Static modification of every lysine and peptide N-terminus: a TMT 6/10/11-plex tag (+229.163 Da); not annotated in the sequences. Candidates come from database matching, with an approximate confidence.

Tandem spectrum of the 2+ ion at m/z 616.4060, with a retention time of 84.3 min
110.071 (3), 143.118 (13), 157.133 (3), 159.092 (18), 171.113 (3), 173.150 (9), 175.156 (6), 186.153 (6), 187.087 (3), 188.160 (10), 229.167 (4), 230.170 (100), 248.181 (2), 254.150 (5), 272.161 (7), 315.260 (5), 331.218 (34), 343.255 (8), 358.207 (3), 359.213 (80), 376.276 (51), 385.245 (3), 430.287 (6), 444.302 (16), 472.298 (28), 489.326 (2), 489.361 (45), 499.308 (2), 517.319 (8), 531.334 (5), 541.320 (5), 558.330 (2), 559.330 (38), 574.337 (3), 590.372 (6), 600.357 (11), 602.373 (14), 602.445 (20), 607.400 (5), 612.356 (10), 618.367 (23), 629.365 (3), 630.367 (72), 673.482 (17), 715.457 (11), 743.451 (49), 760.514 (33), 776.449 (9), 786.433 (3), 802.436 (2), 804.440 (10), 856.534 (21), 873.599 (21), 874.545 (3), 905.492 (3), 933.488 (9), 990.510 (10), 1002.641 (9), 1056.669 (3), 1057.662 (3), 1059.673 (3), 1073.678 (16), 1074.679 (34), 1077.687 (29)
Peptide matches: {"ELSAILK": "60%", "EISAILK": "40%"}
Mass alone cannot separate the I and L versions.
Fragment matches, taking the likeliest candidate:
| m/z | ion |
|---|---|
| 230.170 | whole tag |
| 254.150 | internal LSA-H2O |
| 272.161 | internal LSA |
| 331.218 | a1 |
| 359.213 | b1 |
| 376.276 | y1 |
| 385.245 | internal LSAI |
| 444.302 | a2 |
| 472.298 | b2 |
| 489.361 | y2 |
| 531.334 | a3 |
| 541.320 | b3-H2O |
| 559.330 | b3 |
| 602.373 | a4 |
| 602.445 | y3 |
| 607.400 | parent-H2O^2+ |
| 612.356 | b4-H2O |
| 630.367 | b4 |
| 673.482 | y4 |
| 715.457 | a5 |
| 743.451 | b5 |
| 760.514 | y5 |
| 856.534 | b6 |
| 873.599 | y6 |

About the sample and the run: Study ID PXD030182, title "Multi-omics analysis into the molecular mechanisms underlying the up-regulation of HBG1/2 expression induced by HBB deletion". The sample was sourced from Homo sapiens. Proteins were digested with trypsin. Fragmentation was carried out by HCD, with LTQ Orbitrap as the instrument.